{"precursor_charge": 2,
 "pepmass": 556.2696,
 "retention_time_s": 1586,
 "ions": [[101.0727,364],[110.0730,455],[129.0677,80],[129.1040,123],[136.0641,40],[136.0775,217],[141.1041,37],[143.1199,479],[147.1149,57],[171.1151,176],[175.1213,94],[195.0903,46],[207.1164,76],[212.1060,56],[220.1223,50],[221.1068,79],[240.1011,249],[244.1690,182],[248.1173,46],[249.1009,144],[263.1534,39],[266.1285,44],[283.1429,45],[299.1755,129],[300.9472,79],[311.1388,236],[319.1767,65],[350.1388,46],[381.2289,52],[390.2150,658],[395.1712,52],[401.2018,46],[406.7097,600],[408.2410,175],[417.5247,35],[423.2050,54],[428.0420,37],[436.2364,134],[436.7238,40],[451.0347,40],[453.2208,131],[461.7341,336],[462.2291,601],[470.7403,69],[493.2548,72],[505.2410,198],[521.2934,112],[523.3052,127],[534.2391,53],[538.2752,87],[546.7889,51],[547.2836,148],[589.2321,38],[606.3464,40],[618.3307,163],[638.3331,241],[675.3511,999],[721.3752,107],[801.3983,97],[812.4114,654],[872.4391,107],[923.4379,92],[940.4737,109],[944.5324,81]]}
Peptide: [Gln->pyro-Glu]-QQAYDAAHPK
Est. probability: 99%
Also possible: nothing close
Molecular formula: C49H70N14O16; Precursor error: +13.7 ppm; Intensity explained: 27%; Measured neutral mass: 1110.525 Da
Peak assignments: imm. Q (101.0727), imm. H (110.0730), y1-18 (129.1040), imm. Y (136.0775), y1 (147.1149), a2 (212.1060), b2 (240.1011), y2 (244.1690), a3 (283.1429), b3 (311.1388), int. AYD (350.1388), y3 (381.2289), int. DAAH (395.1712), y7^2 (401.2018), y8^2 (436.7238), y5 (523.3052), b5 (589.2321), y6 (638.3331), y7 (801.3983), y8 (872.4391)
Probable co-eluting peptide: GIQHGLDAGSR, charge 2, m/z 555.79; its peaks: b2 (171.1151), y1 (175.1213), b3 (299.1755), y3 (319.1767), y4 (390.2150), b4 (436.2364), b5 (493.2548), y5 (505.2410), b6 (606.3464), y6 (618.3307), y7 (675.3511), b7 (721.3752), y8 (812.4114), y9 (940.4737)

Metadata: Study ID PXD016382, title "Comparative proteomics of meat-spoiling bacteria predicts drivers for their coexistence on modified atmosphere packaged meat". Digestion of the proteins employed trypsin. Spectra were acquired by HCD fragmentation; the instrument was Q Exactive HF-X.